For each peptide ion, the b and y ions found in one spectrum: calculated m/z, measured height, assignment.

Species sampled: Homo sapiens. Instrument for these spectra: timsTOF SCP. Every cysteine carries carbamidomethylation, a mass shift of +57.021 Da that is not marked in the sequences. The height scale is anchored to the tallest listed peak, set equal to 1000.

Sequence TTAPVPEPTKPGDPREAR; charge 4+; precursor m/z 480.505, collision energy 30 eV
314.6799: 1000 [y(5)++]
375.1987: 644 [y(3)]
400.7041: 977 [y(7)++]
612.3282: 915 [y(11)++]
628.3525: 535 [y(5)]
725.3759: 736 [y(13)++]
743.3795: 651 [y(6)]
800.4009: 419 [y(7)]
823.4365: 682 [y(15)++]

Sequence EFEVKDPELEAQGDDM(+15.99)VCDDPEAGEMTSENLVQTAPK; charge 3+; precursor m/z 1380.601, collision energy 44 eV
406.1609: 226 [b(3)]
416.2504: 1000 [y(4)]
643.3774: 503 [y(6)]
748.3512: 584 [b(6)]
870.5043: 372 [y(8)]
901.4355: 795 [y(17)++]
1216.5732: 234 [b(10)]

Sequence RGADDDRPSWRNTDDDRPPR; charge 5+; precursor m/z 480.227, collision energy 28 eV
263.1664: 880 [y(4)++]
272.1717: 583 [y(2)]
320.6799: 867 [y(5)++]
369.2245: 722 [y(3)]
378.1934: 912 [y(6)++]
393.6781: 791 [b(7)++]
400.1939: 57 [b(4)]
485.7205: 367 [b(9)++]
486.2307: 1000 [y(8)++]
515.2208: 741 [b(5)]
525.3256: 854 [y(4)]
543.2521: 652 [y(9)++]
578.7601: 741 [b(10)++]
630.2478: 456 [b(6)]
971.4541: 665 [y(8)]
1156.5131: 481 [b(10)]

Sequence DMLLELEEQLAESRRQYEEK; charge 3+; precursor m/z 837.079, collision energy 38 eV
247.0747: 663 [b(2)]
276.1554: 663 [y(2)]
360.1588: 470 [b(3)]
473.2428: 807 [b(4)]
602.2854: 235 [b(5)]
704.8626: 663 [y(11)++]
833.4132: 1000 [y(13)++]
844.4121: 530 [b(7)]
897.9345: 584 [y(14)++]
954.4765: 506 [y(15)++]
1018.9978: 645 [y(16)++]
1075.5398: 855 [y(17)++]
1095.5542: 120 [y(8)]
1132.0819: 530 [y(18)++]

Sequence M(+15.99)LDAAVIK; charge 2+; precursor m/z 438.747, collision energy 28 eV
260.1969: 425 [y(2)]
261.1267: 471 [b(2)]
359.2653: 673 [y(3)]
376.1537: 549 [b(3)]
430.3024: 830 [y(4)]
447.1908: 667 [b(4)]
501.3395: 1000 [y(5)]
518.2279: 582 [b(5)]
616.3665: 425 [y(6)]
617.2963: 327 [b(6)]
729.4505: 301 [y(7)]

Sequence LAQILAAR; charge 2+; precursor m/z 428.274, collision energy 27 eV
313.1870: 806 [b(3)]
317.1932: 935 [y(3)]
430.2773: 907 [y(4)]
543.3613: 1000 [y(5)]
671.4199: 500 [y(6)]
742.4570: 879 [y(7)]

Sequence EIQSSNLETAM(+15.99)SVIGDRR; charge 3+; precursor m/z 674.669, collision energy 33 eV
331.2201: 805 [y(2)]
371.1925: 355 [b(3)]
475.2478: 563 [y(8)++]
510.7664: 332 [y(9)++]
561.2902: 349 [y(10)++]
625.8115: 505 [y(11)++]
682.3536: 463 [y(12)++]
739.3750: 270 [y(13)++]
782.8911: 629 [y(14)++]
826.4070: 1000 [y(15)++]
890.4363: 368 [y(16)++]

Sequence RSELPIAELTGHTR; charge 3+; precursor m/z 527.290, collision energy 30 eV
276.1666: 417 [y(2)]
292.1635: 631 [b(5)++]
373.1830: 1000 [b(3)]
413.2256: 363 [y(3)]
470.2470: 405 [y(4)]
486.2671: 589 [b(4)]
571.2947: 595 [y(5)]
583.3198: 440 [b(5)]
584.3220: 119 [b(11)++]
684.3787: 690 [y(6)]
696.4039: 768 [b(6)]
767.4410: 518 [b(7)]
813.4213: 554 [y(7)]
884.4584: 226 [y(8)]
896.4836: 303 [b(8)]
997.5425: 506 [y(9)]

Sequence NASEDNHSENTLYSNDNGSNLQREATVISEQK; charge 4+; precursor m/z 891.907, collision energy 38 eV
275.1714: 426 [y(2)]
404.2140: 335 [y(3)]
491.2460: 318 [y(4)]
492.6863: 631 [b(9)++]
549.7078: 602 [b(10)++]
600.2316: 1000 [b(11)++]
656.7736: 483 [b(12)++]
703.3985: 222 [y(6)]
758.4099: 602 [y(13)++]
801.9259: 716 [y(14)++]
804.4462: 347 [y(7)]
830.4366: 773 [y(15)++]
875.4833: 415 [y(8)]
887.4581: 449 [y(16)++]
944.9716: 756 [y(17)++]
1001.9930: 545 [y(18)++]
1045.5090: 261 [y(19)++]
1127.0408: 335 [y(20)++]
1183.5828: 330 [y(21)++]
1199.4559: 352 [b(11)]

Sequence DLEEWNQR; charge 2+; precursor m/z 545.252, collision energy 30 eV
229.1183: 356 [b(2)]
303.1775: 206 [y(2)]
358.1609: 887 [b(3)]
417.2205: 429 [y(3)]
487.2035: 287 [b(4)]
603.2997: 539 [y(4)]
673.2828: 101 [b(5)]
732.3423: 1000 [y(5)]
787.3257: 290 [b(6)]
861.3849: 522 [y(6)]
974.4690: 232 [y(7)]

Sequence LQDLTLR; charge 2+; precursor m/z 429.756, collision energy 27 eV
242.1499: 301 [b(2)]
288.2030: 365 [y(2)]
357.1768: 353 [b(3)]
389.2507: 451 [y(3)]
502.3347: 898 [y(4)]
571.3086: 282 [b(5)]
617.3617: 1000 [y(5)]
745.4203: 301 [y(6)]